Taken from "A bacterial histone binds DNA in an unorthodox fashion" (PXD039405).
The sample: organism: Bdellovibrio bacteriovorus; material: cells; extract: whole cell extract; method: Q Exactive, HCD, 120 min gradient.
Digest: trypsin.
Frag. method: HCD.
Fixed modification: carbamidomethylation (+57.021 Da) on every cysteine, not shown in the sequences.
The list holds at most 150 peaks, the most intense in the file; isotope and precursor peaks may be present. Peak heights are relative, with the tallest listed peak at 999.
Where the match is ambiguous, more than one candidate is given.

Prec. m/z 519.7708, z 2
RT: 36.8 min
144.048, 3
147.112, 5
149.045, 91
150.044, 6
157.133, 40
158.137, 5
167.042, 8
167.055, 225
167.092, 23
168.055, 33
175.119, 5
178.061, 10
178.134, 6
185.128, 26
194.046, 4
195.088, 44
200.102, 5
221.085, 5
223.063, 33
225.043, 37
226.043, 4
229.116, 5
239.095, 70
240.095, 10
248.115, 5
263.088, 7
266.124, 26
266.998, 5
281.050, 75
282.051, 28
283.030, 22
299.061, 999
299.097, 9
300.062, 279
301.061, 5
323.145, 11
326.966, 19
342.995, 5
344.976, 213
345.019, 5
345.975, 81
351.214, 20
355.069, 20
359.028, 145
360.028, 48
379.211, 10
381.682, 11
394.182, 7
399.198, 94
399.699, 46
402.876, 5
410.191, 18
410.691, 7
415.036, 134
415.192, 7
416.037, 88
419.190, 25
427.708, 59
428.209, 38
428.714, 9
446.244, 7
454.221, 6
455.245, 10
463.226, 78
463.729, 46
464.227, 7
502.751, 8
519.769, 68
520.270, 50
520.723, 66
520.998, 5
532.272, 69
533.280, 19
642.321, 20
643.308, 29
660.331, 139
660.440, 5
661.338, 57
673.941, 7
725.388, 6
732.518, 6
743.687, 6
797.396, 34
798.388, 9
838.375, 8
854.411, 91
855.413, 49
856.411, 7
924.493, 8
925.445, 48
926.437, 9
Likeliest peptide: LAGHQLRDE (near certain, 99%)
Elemental formula: C43H71N15O15 | Matched intensity: 29% | Bonds covered: 8 of 8 | Precursor neutral mass: 1037.527 Da | Stretches of unproven order: none
Labelled peaks: a(2)+ = 157.13, a(2)+ isotope = 158.14, b(2)+ = 185.13, y(2)+ = 263.09, AGH internal = 266.12, GHQ internal = 323.15, a(4)+ = 351.21, b(4)+ = 379.21, AGHQ internal = 394.18, y(6)++ = 399.20, y(6)++ isotope = 399.70, y(3)+ = 419.19, y(7)++ = 427.71, y(7)++ isotope = 428.21, y(7)++ 2nd isotope = 428.71, b(8)++ = 446.24, y(8)-H2O++ = 454.22, y(8)++ = 463.23, y(8)++ isotope = 463.73, y(8)++ 2nd isotope = 464.23, parent++ = 519.77, parent++ isotope = 520.27, y(4)+ = 532.27, y(4)+ isotope = 533.28, y(5)-H2O+ = 642.32, y(5)-NH3+ = 643.31, y(5)+ = 660.33, y(5)+ isotope = 661.34, y(6)+ = 797.40, y(7)+ = 854.41, y(7)+ isotope = 855.41, y(7)+ 2nd isotope = 856.41, y(8)+ = 925.45